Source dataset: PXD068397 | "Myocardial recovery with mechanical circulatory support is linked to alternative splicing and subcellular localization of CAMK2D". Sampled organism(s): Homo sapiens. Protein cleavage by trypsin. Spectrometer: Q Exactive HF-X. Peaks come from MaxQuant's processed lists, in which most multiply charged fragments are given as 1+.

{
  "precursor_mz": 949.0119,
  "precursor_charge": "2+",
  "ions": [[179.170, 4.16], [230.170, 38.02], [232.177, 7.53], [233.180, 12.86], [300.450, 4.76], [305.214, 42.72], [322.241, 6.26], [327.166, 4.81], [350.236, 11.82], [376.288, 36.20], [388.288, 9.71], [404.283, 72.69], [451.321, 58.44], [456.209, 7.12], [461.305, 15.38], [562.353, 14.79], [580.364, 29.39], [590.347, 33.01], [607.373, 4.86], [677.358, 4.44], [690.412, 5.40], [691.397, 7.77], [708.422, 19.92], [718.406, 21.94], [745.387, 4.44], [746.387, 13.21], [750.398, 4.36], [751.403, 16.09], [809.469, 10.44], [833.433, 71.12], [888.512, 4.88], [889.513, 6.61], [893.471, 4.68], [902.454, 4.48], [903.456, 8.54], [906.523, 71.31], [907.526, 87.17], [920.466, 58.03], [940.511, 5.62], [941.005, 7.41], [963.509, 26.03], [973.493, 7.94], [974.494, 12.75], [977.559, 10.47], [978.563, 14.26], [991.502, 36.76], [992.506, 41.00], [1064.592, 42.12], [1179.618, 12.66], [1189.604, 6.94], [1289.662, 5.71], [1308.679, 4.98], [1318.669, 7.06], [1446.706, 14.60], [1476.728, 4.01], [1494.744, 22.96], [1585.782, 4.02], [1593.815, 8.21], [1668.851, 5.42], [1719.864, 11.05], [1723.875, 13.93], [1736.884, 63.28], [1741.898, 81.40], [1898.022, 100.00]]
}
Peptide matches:
1. (+304.21)-VGEQDSAPTQEK(+304.21) (confidence 99%)
Molecular formula: C68[13C]14H135N17[15N]4O29 | Theoretical neutral mass: 1896.0086 Da | Mass error: +0.4 ppm | Matched intensity: 57% | Bond coverage: 11 of 11 | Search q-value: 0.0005 | Taxon: Homo sapiens | Residues whose order the peaks leave open: none
Marked peaks: 305.214 = cleaved tag, 327.166 = internal-PTQ, 376.288 = a1, 404.283 = b1, 451.321 = y1, 456.209 = internal-PTQE, 461.305 = b2, 562.353 = a3, 580.364 = y2, 590.347 = b3, 690.412 = y3-18, 691.397 = y3-17, 708.422 = y3, 718.406 = b4, 809.469 = y4, 833.433 = b5, 888.512 = y5-18, 902.454 = b6-18, 906.523 = y5, 920.466 = b6, 963.509 = a7, 973.493 = b7-18, 977.559 = y6, 991.502 = b7, 992.506 = b7+i, 1064.592 = y7, 1179.618 = y8, 1189.604 = b9, 1289.662 = y9-18, 1446.706 = b11, 1476.728 = y11-17